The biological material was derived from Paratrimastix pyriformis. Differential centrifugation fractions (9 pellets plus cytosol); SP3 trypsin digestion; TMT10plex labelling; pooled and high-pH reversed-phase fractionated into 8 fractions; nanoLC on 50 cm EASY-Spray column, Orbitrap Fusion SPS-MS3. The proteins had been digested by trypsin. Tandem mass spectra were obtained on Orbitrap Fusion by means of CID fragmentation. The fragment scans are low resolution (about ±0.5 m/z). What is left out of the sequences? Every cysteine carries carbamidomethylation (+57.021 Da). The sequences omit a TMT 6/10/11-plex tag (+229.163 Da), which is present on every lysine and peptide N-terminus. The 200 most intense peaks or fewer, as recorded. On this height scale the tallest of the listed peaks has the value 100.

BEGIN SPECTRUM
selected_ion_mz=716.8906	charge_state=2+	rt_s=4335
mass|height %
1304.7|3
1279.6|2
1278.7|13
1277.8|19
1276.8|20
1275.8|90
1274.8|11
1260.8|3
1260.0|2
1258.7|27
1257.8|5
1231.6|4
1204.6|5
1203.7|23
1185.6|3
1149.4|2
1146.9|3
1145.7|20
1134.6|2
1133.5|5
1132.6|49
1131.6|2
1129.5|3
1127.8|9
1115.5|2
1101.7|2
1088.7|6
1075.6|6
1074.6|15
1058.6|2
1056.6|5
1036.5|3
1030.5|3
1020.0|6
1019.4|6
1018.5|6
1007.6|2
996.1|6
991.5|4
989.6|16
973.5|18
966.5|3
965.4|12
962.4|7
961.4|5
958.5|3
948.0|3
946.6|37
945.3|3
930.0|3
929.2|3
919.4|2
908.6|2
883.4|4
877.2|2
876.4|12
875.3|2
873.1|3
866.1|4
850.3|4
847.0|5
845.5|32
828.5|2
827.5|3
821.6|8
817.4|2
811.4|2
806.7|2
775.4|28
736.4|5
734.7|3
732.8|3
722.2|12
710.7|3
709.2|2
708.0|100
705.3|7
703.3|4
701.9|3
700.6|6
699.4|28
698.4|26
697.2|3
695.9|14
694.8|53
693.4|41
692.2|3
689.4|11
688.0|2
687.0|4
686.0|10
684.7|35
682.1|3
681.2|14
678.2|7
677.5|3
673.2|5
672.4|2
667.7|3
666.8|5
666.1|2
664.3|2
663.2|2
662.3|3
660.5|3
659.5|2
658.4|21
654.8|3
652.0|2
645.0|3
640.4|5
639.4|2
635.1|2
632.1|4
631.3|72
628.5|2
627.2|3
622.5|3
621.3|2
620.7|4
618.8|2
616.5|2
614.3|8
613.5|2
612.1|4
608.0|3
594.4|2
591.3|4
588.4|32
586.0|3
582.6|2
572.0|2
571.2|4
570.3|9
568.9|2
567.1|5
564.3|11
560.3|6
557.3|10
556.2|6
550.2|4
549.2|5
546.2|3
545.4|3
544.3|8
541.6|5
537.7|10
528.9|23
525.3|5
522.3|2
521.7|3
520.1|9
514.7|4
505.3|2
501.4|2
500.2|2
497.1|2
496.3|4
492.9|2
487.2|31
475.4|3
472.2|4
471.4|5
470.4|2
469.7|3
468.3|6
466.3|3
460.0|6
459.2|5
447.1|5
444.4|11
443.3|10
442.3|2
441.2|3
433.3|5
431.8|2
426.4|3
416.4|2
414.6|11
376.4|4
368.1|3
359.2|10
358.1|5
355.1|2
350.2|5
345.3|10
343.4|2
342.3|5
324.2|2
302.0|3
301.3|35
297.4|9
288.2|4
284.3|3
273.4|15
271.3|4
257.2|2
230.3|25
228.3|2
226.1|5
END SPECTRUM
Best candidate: AWTEQQTALR (99%)
Calculated mass: 1431.7673 Da | Share of listed intensity explained: 32% | Bond coverage: 7 of 9 | Protein match: TBC1 domain family member 31 (PAPYR_2351, A0ABQ8UQ72) | Neutral mass: 1431.767 Da
What each peak is: 708.0 (precursor-H2O++), 1132.6 (y9), 946.6 (y8), 301.3 (b1), 588.4 (y5 or b3), 845.5 (y7), 487.2 (b2), 699.4 (b4-H2O or y6-NH3), 1258.7 (b9), 698.4 (y6-H2O), 1145.7 (b8), 973.5 (b6), 273.4 (a1), 1074.6 (b7), 689.4 (a4), 359.2 (y3), 443.3 (y4-NH3), 570.3 (b3-H2O or y5-H2O), 1075.6 (b7 iso1), 1133.5 (y9 iso1), 1056.6 (b7-H2O), 342.3 (y3-NH3), 288.2 (y2), 1146.9 (b8 iso1)